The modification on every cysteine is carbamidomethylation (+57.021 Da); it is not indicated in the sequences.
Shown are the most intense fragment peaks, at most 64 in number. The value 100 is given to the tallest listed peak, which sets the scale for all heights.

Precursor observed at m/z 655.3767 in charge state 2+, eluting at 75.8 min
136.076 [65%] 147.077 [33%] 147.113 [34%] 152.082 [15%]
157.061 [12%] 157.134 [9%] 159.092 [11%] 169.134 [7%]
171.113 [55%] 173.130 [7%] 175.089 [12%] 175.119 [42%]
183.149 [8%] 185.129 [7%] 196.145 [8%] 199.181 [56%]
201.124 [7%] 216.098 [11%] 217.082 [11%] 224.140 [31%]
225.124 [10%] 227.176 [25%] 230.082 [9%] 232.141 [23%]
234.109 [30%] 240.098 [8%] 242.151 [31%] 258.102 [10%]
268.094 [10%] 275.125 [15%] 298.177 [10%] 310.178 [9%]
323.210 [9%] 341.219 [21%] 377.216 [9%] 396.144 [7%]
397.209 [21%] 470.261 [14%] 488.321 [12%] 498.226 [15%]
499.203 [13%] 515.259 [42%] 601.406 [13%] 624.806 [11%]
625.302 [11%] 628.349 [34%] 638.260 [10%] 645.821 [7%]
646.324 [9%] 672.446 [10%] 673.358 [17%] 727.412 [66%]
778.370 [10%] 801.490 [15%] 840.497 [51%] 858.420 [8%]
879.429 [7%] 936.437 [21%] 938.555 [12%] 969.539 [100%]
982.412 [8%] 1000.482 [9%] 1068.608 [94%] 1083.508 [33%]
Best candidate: (ac)-AKVEIVLPNER, probability 80%; alternatively AK(ac)VEIVLPNER, probability 5%
Too few site-determining ions to place the modification firmly.
Fragment assignments (top candidate):
969.539 → y8
1068.608 → y9
727.412 → y6
840.497 → y7
175.119 → y1
515.259 → y4
628.349 → y5
242.151 → b2
224.140 → b2-H2O
341.219 → b3
470.261 → b4
225.124 → b2-NH3
323.210 → b3-H2O

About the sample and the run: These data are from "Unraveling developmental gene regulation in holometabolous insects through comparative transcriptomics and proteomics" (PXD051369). The sample originates from Bombyx mori. Sample details: material: whole animal; time: egg, freshly laid (white); stage: egg. The protein sample was treated with trypsin for digestion. The spectra come from Orbitrap Exploris 480, and fragmentation was by HCD.